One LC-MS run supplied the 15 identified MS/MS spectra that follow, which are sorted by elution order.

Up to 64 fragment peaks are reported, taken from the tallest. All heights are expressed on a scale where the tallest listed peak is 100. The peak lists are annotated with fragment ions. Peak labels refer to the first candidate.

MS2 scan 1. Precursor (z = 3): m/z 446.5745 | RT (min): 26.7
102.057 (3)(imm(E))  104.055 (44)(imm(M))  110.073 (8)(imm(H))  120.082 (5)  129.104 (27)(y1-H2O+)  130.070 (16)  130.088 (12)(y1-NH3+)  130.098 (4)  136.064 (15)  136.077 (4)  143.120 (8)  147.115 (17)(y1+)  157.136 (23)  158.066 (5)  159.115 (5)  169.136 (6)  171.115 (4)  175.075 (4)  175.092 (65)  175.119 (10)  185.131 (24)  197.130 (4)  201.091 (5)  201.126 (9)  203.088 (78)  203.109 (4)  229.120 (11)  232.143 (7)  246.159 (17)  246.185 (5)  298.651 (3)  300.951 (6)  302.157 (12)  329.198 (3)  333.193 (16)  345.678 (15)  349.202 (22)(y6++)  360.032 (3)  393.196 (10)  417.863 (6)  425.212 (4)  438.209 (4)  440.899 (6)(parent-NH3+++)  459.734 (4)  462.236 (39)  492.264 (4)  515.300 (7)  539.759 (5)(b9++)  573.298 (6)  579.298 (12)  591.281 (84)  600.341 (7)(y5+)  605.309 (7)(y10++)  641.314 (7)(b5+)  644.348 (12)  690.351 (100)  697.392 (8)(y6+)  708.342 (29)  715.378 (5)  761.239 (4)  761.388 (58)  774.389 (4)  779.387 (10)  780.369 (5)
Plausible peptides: {"KLM(+15.99)DHPPENLK": "90%"}
Modified residues: oxidation on M3; Calculated mass: 1336.6809 Da; Intensity explained: 18%; Bonds covered: 5 of 10; Precursor neutral mass: 1336.702 Da; Residues whose order the peaks leave open: L2-H5, P7-N9
Apparently also in the isolation window: MAVEETGR (2+), giving b2+ 203.088, y2+ 232.143, b3+ 302.157, y3+ 333.193, y4+ 462.236, y5+ 591.281, y6+ 690.351, y7+ 761.388

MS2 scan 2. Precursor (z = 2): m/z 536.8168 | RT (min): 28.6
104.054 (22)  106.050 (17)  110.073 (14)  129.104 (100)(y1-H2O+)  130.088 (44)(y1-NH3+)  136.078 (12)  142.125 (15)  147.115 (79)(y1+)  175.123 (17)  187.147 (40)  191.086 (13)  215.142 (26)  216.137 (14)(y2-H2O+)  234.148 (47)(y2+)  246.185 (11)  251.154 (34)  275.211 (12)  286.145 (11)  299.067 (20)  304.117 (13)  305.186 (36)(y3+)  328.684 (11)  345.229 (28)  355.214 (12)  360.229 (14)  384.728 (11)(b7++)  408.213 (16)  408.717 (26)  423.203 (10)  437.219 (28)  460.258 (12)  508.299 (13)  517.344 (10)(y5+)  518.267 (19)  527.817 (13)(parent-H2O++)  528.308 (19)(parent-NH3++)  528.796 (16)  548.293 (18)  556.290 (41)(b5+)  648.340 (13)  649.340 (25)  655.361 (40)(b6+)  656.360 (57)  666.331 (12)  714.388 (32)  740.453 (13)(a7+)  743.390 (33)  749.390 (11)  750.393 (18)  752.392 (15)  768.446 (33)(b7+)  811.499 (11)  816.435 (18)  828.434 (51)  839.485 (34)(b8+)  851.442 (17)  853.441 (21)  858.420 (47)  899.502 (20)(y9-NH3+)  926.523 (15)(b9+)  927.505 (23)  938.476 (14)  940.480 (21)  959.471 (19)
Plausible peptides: {"RAVNDVIASK": "99%"}
Modified residues: none; Calculated mass: 1071.6037 Da; Intensity explained: 37%; Bonds covered: 5 of 9; Precursor neutral mass: 1071.619 Da; Residues whose order the peaks leave open: R1-D5
Apparently also in the isolation window: LRSEIDNVK (2+), giving y2+ 246.185, y3+ 360.229, b6+ 714.388, b7+ 828.434, b8+ 927.505

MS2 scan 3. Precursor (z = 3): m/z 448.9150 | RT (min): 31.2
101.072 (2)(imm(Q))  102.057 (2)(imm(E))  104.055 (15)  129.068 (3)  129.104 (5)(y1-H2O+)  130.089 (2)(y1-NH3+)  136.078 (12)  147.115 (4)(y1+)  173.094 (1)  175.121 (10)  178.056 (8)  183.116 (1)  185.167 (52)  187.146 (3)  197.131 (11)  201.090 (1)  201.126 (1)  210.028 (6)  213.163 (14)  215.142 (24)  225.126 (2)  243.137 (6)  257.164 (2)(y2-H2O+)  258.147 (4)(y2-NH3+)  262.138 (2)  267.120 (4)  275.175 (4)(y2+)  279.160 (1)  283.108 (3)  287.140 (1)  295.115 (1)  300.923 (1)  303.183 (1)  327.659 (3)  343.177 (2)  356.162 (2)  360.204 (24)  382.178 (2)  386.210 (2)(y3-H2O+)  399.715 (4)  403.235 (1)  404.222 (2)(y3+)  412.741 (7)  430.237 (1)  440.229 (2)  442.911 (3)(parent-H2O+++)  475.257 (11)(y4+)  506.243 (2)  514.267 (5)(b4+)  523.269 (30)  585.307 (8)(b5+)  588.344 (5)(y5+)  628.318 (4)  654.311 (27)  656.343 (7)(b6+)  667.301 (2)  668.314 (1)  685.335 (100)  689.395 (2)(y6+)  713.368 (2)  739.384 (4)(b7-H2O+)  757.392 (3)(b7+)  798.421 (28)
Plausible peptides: {"LREDAATLAEQK": "90%"}
Modified residues: none; Calculated mass: 1343.7045 Da; Intensity explained: 15%; Bonds covered: 8 of 11; Precursor neutral mass: 1343.723 Da; Residues whose order the peaks leave open: L1-D4

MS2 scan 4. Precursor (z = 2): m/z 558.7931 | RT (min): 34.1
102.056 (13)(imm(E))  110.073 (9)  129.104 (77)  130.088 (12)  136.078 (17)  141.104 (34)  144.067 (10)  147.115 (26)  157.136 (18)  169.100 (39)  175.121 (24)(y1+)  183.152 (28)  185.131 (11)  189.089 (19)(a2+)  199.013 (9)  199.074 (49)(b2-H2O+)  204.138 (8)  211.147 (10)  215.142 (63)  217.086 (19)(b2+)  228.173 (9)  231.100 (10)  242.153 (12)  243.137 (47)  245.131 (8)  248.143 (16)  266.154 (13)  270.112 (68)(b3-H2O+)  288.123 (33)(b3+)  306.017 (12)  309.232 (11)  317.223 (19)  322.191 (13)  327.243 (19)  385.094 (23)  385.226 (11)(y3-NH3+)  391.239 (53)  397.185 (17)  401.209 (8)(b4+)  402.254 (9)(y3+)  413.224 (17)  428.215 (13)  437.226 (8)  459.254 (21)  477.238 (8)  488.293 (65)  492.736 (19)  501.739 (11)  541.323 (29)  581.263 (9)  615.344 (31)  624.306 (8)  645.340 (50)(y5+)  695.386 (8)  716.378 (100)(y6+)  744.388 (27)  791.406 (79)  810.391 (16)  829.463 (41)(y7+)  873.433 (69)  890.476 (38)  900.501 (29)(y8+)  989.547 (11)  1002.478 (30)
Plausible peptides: {"DTALANENIR": "99%"}
Modified residues: none; Calculated mass: 1115.5571 Da; Intensity explained: 29%; Bonds covered: 6 of 9; Precursor neutral mass: 1115.572 Da; Residues whose order the peaks leave open: D1-T2, N6-E7, N8-I9
Apparently also in the isolation window: IEEEGVHFR (2+), giving b2+ 243.137, y2+ 322.191, y3+ 459.254, y5+ 615.344, y6+ 744.388, y7+ 873.433, y8+ 1002.478

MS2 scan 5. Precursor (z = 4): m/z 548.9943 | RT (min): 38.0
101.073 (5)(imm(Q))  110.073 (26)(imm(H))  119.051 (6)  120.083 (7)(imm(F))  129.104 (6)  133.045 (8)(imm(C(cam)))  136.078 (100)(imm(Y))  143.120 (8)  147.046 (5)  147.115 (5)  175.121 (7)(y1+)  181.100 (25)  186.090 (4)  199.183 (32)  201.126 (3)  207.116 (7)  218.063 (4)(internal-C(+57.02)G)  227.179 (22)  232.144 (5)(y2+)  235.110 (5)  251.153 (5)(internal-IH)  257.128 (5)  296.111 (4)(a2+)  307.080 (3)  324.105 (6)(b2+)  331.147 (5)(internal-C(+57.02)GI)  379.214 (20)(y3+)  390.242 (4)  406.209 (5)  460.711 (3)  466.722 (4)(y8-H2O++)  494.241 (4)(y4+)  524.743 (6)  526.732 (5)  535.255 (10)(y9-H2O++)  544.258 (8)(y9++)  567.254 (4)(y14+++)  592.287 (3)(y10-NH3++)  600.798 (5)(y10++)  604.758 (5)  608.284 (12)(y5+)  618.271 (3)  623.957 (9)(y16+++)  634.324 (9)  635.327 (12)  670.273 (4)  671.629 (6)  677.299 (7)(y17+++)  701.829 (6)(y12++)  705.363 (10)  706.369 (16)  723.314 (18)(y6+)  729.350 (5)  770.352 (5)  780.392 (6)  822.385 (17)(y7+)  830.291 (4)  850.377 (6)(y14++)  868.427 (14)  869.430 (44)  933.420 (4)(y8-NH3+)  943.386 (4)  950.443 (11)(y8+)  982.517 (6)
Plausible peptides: {"YC(+57.02)GIC(+57.02)HSDIHQVDNDFGR": "99%"}
Modified residues: carbamidomethylation on C2 and carbamidomethylation on C5; Calculated mass: 2191.9164 Da; Intensity explained: 51%; Bonds covered: 14 of 17; Precursor neutral mass: 2191.948 Da; Residues whose order the peaks leave open: G3-I4, C5-H6, S7-D8
Apparently also in the isolation window: ILYAVESGSR (2+), giving b2+ 227.179, b3+ 390.242, y4+ 406.209, y6+ 634.324, y7+ 705.363, y8+ 868.427

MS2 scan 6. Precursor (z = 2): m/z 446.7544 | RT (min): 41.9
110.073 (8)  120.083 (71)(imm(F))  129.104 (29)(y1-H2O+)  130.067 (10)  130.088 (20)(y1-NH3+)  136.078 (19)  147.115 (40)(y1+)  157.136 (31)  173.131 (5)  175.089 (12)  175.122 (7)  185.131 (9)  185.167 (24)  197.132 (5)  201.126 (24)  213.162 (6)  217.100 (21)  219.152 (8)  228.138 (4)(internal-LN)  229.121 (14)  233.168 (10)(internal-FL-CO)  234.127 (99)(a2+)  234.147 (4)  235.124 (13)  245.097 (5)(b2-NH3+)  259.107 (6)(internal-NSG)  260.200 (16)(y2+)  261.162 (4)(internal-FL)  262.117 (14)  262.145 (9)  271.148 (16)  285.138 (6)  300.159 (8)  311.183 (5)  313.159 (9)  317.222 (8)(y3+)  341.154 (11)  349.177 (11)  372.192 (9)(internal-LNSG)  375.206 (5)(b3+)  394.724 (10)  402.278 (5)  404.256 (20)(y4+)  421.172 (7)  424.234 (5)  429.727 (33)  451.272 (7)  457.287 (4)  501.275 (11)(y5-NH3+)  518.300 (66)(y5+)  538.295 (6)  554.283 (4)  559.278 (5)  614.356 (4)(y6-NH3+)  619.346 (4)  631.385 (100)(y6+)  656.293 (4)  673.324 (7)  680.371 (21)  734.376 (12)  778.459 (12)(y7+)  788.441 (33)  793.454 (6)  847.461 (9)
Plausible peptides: {"NFLNSGIK": "99%"}
Modified residues: none; Calculated mass: 891.4814 Da; Intensity explained: 52%; Bonds covered: 7 of 7; Precursor neutral mass: 891.494 Da; Residues whose order the peaks leave open: none

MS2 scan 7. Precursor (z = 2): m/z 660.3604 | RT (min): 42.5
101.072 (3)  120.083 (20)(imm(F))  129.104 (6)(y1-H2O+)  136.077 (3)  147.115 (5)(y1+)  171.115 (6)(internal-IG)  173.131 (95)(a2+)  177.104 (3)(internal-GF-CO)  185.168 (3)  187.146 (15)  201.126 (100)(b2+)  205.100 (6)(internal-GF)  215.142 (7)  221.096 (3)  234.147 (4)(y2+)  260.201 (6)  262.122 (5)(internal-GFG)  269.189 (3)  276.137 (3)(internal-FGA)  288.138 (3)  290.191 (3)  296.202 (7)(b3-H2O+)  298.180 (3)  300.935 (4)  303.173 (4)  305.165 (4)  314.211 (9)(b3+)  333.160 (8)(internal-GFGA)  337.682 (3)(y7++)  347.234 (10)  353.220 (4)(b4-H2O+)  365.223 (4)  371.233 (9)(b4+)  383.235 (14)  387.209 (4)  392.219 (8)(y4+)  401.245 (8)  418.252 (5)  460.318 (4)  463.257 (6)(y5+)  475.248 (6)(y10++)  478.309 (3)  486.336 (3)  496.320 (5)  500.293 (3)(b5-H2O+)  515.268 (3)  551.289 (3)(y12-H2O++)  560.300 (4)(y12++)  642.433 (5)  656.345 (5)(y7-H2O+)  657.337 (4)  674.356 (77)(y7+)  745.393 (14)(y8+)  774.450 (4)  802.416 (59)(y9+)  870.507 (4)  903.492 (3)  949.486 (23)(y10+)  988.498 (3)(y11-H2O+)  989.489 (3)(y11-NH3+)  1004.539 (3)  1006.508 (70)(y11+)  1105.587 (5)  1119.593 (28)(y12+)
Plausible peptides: {"TVIGFGAPNAGTSK": "99%"}
Modified residues: none; Calculated mass: 1318.6881 Da; Intensity explained: 80%; Bonds covered: 10 of 13; Precursor neutral mass: 1318.706 Da; Residues whose order the peaks leave open: T1-V2, P8-N9, G11-T12

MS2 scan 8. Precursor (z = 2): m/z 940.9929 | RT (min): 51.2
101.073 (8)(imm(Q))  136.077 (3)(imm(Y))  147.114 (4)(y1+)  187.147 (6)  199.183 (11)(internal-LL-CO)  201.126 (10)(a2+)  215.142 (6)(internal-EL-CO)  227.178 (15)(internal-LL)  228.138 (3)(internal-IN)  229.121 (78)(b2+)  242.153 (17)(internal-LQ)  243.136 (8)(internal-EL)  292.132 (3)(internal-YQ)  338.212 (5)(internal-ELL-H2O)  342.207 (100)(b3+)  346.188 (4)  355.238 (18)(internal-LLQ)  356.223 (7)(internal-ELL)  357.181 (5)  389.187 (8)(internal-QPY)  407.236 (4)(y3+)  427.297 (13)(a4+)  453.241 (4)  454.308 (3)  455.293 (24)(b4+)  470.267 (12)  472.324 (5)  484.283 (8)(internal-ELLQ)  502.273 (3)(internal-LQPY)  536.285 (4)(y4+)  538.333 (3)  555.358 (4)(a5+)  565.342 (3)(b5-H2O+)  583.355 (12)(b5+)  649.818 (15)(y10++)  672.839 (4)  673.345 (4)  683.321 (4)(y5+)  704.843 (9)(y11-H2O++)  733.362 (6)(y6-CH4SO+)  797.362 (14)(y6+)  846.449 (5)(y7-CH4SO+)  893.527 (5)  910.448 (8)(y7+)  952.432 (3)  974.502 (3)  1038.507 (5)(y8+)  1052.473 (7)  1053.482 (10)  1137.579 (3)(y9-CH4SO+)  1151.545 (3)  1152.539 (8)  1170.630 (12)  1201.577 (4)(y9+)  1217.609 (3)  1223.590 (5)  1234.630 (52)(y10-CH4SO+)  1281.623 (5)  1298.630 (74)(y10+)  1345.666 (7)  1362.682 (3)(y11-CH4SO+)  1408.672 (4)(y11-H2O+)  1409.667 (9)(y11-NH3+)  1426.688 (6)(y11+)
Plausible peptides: {"VELLQPYQINM(+15.99)EM(+15.99)IK": "99%"}
Modified residues: oxidation on M11 and oxidation on M13; Calculated mass: 1879.9424 Da; Intensity explained: 83%; Bonds covered: 12 of 14; Precursor neutral mass: 1879.971 Da; Residues whose order the peaks leave open: V1-E2, M13-I14

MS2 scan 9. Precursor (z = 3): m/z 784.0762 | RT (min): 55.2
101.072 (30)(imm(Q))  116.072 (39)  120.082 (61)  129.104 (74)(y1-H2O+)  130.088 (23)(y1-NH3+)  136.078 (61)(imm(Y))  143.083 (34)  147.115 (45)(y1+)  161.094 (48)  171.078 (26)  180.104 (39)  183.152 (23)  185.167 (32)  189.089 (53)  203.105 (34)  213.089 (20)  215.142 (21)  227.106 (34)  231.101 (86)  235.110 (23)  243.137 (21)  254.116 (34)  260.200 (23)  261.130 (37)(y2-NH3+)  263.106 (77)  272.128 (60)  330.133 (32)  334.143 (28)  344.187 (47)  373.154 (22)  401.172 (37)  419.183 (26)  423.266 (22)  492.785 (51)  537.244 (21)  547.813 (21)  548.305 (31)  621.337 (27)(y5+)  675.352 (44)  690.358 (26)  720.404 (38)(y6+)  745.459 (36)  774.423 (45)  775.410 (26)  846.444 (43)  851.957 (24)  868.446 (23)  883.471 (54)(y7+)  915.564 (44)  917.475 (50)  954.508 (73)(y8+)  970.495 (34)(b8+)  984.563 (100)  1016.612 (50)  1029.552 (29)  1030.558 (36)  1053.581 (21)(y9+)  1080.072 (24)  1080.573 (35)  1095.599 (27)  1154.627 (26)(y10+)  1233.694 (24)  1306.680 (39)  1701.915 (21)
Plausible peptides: {"IKDIEENQPETVAYVTELMK": "90%"}
Modified residues: none; Calculated mass: 2349.1774 Da; Intensity explained: 22%; Bonds covered: 8 of 19; Precursor neutral mass: 2349.207 Da; Residues whose order the peaks leave open: I1-Q8, P9-E10, T16-M19
Apparently also in the isolation window: STTELVDDLTGNGKPLYTDQPIVHDYLK (4+), giving b2+ 189.089, y2+ 260.200, b4+ 419.183, y3+ 423.266, y5+ 675.352, y6+ 774.423, y8+ 984.563, y14+ 1701.915

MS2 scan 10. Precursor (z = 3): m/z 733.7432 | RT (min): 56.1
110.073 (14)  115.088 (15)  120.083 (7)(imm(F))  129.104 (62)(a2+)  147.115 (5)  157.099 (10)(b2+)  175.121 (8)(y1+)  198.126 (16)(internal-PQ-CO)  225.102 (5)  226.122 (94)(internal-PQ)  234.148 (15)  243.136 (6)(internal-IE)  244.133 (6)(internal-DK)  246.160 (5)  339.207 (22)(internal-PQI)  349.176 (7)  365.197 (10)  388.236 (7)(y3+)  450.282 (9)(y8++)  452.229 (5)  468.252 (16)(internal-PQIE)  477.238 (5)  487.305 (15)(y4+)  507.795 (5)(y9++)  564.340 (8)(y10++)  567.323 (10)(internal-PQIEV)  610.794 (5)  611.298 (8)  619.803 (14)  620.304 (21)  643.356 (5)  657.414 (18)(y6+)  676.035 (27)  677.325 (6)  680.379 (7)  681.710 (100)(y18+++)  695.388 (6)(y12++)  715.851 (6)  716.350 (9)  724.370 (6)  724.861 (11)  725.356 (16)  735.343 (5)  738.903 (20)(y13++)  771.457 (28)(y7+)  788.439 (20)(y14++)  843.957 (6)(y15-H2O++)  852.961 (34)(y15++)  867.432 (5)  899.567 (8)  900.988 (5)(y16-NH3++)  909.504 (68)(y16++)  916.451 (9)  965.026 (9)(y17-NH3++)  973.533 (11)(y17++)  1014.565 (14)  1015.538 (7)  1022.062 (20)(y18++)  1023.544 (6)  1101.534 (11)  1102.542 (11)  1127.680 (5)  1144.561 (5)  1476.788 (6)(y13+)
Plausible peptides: {"GVPQIEVSFDIDKNGIVNVR": "99%"}
Modified residues: none; Calculated mass: 2198.1695 Da; Intensity explained: 68%; Bonds covered: 15 of 19; Precursor neutral mass: 2198.208 Da; Residues whose order the peaks leave open: G1-V2, F9-D10, G15-I16, N18-V19

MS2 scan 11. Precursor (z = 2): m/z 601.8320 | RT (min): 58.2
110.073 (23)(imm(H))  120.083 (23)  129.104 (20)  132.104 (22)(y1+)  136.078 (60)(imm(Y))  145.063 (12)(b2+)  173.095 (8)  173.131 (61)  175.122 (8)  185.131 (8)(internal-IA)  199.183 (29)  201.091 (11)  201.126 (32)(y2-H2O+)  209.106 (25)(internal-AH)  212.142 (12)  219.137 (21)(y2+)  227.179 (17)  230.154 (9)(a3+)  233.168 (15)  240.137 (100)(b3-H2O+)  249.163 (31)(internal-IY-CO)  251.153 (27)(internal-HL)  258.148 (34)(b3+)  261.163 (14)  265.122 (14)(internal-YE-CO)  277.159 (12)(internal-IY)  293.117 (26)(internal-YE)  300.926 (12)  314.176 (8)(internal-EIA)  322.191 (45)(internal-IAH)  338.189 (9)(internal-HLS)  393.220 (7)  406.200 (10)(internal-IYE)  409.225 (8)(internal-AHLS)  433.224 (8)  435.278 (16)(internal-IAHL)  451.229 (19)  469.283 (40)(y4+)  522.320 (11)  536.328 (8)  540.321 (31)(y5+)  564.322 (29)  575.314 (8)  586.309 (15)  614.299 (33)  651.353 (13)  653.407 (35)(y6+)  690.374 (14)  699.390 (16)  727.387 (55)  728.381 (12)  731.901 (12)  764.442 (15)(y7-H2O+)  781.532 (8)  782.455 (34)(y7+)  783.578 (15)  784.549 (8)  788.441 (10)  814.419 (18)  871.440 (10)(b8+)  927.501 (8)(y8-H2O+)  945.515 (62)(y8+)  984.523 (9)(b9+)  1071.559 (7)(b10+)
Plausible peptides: {"GSIYEIAHLSL": "99%"}
Modified residues: none; Calculated mass: 1201.6343 Da; Intensity explained: 59%; Bonds covered: 9 of 10; Precursor neutral mass: 1201.649 Da; Residues whose order the peaks leave open: G1-S2

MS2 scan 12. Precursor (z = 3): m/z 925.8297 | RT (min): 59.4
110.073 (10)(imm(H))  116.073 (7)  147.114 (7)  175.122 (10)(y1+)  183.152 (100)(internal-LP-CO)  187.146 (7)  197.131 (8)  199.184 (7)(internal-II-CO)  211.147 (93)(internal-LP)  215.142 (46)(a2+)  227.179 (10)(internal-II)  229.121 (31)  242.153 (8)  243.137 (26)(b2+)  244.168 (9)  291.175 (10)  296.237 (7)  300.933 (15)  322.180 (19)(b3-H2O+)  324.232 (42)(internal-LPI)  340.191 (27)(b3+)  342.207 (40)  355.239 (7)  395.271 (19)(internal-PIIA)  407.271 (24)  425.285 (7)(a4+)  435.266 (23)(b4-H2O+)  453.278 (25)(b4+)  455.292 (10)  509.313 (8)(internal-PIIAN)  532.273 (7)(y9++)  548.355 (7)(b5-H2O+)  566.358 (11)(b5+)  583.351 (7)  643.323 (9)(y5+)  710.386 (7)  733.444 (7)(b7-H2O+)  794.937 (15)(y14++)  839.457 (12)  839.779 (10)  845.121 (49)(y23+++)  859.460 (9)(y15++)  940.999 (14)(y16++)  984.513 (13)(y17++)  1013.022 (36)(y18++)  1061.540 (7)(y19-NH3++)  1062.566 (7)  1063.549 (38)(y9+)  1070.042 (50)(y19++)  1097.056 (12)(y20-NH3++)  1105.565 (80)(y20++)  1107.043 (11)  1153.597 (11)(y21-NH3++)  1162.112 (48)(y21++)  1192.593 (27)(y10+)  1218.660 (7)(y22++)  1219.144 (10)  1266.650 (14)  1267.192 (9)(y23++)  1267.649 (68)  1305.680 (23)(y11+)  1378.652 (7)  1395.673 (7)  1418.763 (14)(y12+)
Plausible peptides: {"ELPIIANGSYEGLLLEHPSVYAYAR": "98%"}
Modified residues: none; Calculated mass: 2774.4279 Da; Intensity explained: 74%; Bonds covered: 16 of 24; Precursor neutral mass: 2774.467 Da; Residues whose order the peaks leave open: E1-L2, G12-L13, H17-V20, Y21-A24

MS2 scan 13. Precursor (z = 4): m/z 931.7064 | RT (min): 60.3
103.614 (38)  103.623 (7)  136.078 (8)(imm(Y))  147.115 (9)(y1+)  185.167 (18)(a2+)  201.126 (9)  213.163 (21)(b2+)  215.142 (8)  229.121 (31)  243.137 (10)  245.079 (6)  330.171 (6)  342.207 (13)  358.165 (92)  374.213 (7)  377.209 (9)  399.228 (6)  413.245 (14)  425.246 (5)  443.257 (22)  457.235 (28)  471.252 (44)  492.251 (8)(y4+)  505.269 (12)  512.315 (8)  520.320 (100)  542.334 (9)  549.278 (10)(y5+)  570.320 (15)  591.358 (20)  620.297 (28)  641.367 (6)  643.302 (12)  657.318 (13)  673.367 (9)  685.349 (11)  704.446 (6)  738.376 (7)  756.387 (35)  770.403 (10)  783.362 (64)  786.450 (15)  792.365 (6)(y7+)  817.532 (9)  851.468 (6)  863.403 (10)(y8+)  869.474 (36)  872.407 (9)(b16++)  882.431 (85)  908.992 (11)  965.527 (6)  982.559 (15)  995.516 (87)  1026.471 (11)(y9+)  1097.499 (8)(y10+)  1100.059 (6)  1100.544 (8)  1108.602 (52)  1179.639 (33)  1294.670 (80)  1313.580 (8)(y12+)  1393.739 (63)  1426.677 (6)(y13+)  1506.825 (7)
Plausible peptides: {"VLMSAVANAEHNYDLDVENLVISEAYANEGPTM(+15.99)K": "90%"}
Modified residues: oxidation on M33; Calculated mass: 3722.7444 Da; Intensity explained: 10%; Bonds covered: 11 of 33; Precursor neutral mass: 3722.796 Da; Residues whose order the peaks leave open: V1-L2, M3-D16, V17-V21, S23-E24, N28-E29, P31-M33

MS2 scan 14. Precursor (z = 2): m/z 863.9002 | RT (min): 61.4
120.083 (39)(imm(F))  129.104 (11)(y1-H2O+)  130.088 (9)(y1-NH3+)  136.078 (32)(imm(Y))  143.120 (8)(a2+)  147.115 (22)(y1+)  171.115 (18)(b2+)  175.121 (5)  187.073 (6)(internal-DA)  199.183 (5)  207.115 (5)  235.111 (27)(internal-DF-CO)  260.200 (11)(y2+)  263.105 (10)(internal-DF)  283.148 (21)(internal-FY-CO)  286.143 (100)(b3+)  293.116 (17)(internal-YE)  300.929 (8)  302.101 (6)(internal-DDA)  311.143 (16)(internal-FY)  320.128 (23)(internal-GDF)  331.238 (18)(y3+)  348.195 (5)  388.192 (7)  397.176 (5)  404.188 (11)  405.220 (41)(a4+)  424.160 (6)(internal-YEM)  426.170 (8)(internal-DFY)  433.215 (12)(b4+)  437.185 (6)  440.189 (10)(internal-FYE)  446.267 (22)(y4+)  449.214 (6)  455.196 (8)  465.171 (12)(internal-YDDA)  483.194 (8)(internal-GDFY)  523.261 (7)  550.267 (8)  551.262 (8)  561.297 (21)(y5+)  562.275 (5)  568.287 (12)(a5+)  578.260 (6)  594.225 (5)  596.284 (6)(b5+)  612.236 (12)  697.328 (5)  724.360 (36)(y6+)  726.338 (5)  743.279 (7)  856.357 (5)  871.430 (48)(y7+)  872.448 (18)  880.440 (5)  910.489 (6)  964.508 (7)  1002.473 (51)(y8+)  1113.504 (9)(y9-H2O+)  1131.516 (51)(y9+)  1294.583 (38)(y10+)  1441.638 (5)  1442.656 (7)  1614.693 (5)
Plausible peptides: {"LGDFYEMFYDDAIK": "99%"}
Modified residues: none; Calculated mass: 1725.7596 Da; Intensity explained: 80%; Bonds covered: 12 of 13; Precursor neutral mass: 1725.786 Da; Residues whose order the peaks leave open: L1-G2

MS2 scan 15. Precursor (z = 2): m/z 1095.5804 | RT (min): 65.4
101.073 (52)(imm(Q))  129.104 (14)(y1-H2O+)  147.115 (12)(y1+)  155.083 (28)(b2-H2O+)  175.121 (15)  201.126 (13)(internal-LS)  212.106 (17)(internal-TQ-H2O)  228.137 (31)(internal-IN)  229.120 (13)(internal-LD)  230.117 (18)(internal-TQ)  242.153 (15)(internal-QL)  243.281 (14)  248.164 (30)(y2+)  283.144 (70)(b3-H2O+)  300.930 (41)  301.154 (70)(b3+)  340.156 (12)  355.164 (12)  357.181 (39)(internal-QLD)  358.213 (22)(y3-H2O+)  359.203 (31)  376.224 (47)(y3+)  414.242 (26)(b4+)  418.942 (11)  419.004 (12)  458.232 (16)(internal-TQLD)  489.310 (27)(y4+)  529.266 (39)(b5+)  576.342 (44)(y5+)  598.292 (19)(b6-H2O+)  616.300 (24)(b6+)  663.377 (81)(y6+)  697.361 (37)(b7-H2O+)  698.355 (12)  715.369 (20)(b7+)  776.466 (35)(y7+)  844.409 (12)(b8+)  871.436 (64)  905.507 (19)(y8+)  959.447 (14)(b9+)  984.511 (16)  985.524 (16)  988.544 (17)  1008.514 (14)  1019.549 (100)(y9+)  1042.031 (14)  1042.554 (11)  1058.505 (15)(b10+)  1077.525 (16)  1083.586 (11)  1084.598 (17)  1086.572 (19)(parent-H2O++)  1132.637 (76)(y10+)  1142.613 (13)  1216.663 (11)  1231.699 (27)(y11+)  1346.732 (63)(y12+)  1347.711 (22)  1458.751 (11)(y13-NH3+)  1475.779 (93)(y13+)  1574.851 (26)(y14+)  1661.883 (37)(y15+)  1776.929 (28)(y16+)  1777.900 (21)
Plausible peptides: {"ATQLDSVEDVINELSSIQTK": "99%"}
Modified residues: none; Calculated mass: 2189.1063 Da; Intensity explained: 77%; Bonds covered: 17 of 19; Precursor neutral mass: 2189.146 Da; Residues whose order the peaks leave open: A1-Q3

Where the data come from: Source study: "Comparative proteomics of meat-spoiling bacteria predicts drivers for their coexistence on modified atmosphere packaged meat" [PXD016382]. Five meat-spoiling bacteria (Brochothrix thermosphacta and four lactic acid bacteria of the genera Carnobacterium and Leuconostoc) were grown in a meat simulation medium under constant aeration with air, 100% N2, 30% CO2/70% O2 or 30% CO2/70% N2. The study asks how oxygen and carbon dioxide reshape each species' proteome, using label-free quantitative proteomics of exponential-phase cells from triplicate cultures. Sample details: material: bacterial cells; medium: meat simulation medium; time: exponential growth phase. enzyme=trypsin. Which instrument and fragmentation? Q Exactive HF-X and HCD.